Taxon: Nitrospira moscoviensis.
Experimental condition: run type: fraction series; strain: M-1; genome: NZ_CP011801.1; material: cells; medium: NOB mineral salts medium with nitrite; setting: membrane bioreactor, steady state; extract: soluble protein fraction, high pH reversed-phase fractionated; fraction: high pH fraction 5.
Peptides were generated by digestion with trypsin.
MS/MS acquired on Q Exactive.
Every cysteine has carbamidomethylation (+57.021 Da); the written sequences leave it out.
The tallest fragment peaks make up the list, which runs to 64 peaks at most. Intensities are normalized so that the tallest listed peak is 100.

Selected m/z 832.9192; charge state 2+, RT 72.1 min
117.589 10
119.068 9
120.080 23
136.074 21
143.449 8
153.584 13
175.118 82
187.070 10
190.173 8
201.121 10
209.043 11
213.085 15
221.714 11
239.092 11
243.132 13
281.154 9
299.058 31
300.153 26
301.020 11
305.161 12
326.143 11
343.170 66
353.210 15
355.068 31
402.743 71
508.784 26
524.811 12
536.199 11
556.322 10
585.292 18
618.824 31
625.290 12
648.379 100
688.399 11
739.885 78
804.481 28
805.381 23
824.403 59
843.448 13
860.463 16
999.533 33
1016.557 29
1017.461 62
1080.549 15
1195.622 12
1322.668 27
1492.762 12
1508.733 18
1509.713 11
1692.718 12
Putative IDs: {"RADIEGYPDVGGLFR": 0.90}
Mods: none
Theoretical neutral mass: 1663.8318 Da
Bonds covered: 6 of 14
Protein: Rubrerythrin (rbr, A0A0K2GJA4)
Residues: 34-48
Observed mass: 1663.824 Da
Annotation:
117.589 10 ?
119.068 9 ?
120.080 23 imm. F
136.074 21 imm. Y
143.449 8 ?
153.584 13 ?
175.118 82 y(1)
187.070 10 int AD
190.173 8 ?
201.121 10 ?
209.043 11 ?
213.085 15 int PD
221.714 11 ?
239.092 11 ?
243.132 13 int IE
281.154 9 ?
299.058 31 ?
300.153 26 int ADI
301.020 11 ?
305.161 12 y(2)-NH3
326.143 11 b(3)-NH3
343.170 66 b(3)
353.210 15 ?
355.068 31 ?
402.743 71 ?
508.784 26 ?
524.811 12 ?
536.199 11 ?
556.322 10 ?
585.292 18 b(5)
618.824 31 ?
625.290 12 b(6)-NH3
648.379 100 y(6)
688.399 11 ?
739.885 78 ?
804.481 28 ?
805.381 23 b(7)
824.403 59 parent-NH3++
843.448 13 ?
860.463 16 y(8)
999.533 33 ?
1016.557 29 ?
1017.461 62 b(9)
1080.549 15 y(10)
1195.622 12 ?
1322.668 27 y(12)
1492.762 12 ?
1508.733 18 y(14)
1509.713 11 ?
1692.718 12 ?